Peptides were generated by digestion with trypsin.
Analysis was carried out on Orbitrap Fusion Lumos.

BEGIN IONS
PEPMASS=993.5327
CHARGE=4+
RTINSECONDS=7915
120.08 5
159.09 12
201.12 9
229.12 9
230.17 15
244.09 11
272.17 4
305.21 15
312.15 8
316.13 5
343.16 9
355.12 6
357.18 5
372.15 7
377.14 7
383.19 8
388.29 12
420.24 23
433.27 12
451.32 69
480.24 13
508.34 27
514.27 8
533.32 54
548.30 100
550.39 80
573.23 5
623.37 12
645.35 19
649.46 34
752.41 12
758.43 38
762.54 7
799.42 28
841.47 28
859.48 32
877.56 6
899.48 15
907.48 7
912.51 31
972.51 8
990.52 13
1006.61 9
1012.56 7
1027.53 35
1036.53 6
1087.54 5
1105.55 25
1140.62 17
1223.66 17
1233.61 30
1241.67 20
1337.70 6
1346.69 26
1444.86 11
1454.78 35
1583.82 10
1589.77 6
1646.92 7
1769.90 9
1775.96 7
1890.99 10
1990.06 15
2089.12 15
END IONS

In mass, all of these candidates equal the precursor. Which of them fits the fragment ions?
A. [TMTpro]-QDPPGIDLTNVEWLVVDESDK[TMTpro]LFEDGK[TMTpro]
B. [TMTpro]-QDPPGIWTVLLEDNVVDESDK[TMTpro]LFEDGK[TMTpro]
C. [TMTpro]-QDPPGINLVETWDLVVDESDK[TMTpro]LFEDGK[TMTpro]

[TMTpro]-QDPPGIDLTNVEWLVVDESDK[TMTpro]LFEDGK[TMTpro], candidate A.

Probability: 0.99
Ion assignments:
b2	548.30
y1	451.32
b11	1454.78
b7	1027.53
b6	912.51
b5	799.42
y2	508.34
b9	1241.67
b3	645.35
b8	1140.62
b9-H2O	1223.66
y13	2089.12
y5	899.48
tag ion	305.21
y12	1990.06
internal PPGID	480.24
y4	752.41
immonium W	159.09
y3	623.37
b1	433.27
y7	1444.86
y11	1890.99
b12	1583.82
internal ID-CO	201.12
b13	1769.90
internal ID	229.12
internal NVE	343.16
internal PGID	383.19
y10	1775.96
y6	1012.56
y9	1646.92
b10-H2O	1337.70
immonium F	120.08
internal EW	316.13
Probably mixed in: [TMTpro]-DLPQTMDQIQDQFNDLVISDGSSLEDLVVK[TMTpro], 4+, precursor 993.52. Ions: b2 533.32, y2 550.39, y3 649.46, b4 758.43, y4 762.54, b5 859.48, y5 877.56, b6 990.52, y6 1006.61, b7 1105.55, b8 1233.61, b9 1346.69, b11 1589.77